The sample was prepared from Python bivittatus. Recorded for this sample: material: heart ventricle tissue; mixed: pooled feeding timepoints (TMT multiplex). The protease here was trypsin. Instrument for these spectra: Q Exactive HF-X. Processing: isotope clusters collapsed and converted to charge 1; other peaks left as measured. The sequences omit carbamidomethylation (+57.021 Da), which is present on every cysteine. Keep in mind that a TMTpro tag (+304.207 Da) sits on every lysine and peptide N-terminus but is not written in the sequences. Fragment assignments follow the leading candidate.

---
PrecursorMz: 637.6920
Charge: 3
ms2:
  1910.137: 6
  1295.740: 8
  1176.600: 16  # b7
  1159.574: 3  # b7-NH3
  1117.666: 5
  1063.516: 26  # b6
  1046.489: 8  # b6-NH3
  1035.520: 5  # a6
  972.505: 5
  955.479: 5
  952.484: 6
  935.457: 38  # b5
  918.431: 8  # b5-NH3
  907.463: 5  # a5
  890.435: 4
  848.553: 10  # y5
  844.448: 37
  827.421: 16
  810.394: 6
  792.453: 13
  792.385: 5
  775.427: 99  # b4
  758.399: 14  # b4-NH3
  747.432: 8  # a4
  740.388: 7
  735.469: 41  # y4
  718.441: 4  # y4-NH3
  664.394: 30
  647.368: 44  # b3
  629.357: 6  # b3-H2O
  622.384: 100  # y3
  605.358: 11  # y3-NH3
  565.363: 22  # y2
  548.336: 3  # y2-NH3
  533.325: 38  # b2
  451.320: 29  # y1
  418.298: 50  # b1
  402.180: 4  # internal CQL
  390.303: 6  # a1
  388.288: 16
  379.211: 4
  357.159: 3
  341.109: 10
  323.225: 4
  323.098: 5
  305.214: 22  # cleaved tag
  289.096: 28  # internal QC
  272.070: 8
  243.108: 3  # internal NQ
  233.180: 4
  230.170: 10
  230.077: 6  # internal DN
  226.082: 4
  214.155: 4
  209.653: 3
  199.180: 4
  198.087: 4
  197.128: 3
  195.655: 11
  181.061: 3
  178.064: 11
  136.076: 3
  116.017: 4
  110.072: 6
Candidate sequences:
1. IDNQCQLLGNK 99%
PTMs: only the fixed ones
Chemical formula: C69[13C]14H141N19[15N]4O25S
Calculated mass: 1910.0541 Da
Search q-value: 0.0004
Source protein: Tropomodulin-1 isoform X2 (TMOD1, A0A9F5JAH7)
Taxon: Python bivittatus
Measured neutral mass: 1910.054 Da
Order not shown by the fragments: none